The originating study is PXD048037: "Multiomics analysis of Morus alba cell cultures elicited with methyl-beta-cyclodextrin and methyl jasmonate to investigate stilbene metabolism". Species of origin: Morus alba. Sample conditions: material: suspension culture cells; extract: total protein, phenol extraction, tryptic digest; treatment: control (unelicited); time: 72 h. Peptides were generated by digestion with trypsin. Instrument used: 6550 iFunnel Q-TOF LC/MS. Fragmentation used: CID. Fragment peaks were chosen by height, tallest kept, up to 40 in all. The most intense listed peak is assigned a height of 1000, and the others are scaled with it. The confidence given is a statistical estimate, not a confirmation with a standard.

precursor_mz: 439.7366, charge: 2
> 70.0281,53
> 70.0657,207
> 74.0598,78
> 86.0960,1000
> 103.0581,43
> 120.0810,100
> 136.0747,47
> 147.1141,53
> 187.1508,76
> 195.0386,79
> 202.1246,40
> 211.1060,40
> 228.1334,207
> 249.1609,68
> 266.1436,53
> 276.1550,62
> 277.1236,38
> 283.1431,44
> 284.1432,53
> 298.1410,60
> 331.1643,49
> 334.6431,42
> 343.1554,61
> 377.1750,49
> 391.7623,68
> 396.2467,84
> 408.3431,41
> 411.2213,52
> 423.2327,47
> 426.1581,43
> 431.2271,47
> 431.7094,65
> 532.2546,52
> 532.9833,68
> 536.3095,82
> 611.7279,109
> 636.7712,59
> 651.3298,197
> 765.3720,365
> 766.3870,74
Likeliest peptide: VQDFLEK (fairly confident)
Elemental formula: C40H63N9O13 | Precursor mass error: +4.7 ppm | Explained intensity: 46% | Backbone bonds with an ion: 4 of 6 | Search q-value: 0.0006 | Source protein: 24-sterol-C-methyltransferase (SMT, Q6S3D1) | Position in protein: 120-126 | Neutral mass: 877.459 Da
Matched peaks:
86.0960	imm L/I
120.0810	imm F
147.1141	y1
211.1060	b2-NH3
228.1334	b2
276.1550	y2
343.1554	b3
431.2271	precursor-NH3++
536.3095	y4
651.3298	y5